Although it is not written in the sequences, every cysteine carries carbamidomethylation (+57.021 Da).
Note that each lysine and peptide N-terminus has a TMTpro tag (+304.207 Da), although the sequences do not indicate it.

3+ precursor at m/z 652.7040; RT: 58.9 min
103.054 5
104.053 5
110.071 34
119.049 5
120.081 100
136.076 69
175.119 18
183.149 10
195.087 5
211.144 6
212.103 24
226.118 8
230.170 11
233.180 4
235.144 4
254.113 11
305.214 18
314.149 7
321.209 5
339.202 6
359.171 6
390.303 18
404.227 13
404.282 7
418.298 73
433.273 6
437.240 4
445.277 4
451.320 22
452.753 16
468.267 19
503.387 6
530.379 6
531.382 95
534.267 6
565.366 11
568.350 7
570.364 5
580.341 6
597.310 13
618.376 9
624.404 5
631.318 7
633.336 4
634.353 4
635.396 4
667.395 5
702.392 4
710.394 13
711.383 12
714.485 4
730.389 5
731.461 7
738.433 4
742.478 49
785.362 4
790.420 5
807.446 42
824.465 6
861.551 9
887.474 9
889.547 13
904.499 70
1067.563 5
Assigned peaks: 175.119 y1 +R | 468.267 y4 +GHV | 597.310 y5 +E | 710.394 y6 +L | 807.446 y7 +P | 404.227 y7(2+) | 904.499 y8 +P | 452.753 y8(2+) | 1067.563 y9 +Y | 418.298 b1 +I | 531.382 b2 +I | 742.478 b4 +PN | 889.547 b5 +F | 790.420 y7-NH3 | 887.474 y8-NH3 | 390.303 a1 | 503.387 a2 | 714.485 a4 | 861.551 a5 | 183.149 int. IP-CO | 195.087 int. GH | 211.144 int. IP | 212.103 int. PN | 359.171 int. PNF | 437.240 int. PPLE | 534.267 int. PLEGH | 631.318 int. PPLEGH | 633.336 int. PLEGHV | 110.071 imm. H | 120.081 imm. F | 136.076 imm. Y | 305.214 tag ion
Top hit: IIPNFYPPLEGHVR (firm)
Mods: only the fixed ones | Formula: C87[13C]7H143N21[15N]2O22 | Calculated monoisotopic mass: 1955.0954 Da | Precursor mass error: -2.6 ppm | Intensity explained: 78% | Bonds covered: 10 of 13 | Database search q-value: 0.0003 | Protein match: Integrator complex subunit 3 (INTS3, Q68E01) | Location: 441-454 | Taxon: Homo sapiens | Observed mass: 1955.090 Da | Residues whose order the peaks leave open: P3-N4, G11-V13

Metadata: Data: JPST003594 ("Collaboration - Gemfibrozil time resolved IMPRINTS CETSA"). The material is from Homo sapiens. Experimental condition: strain: PC3; fraction: 18. The digestion used trypsin. Instrument used: Q Exactive. Fragmentation used: HCD.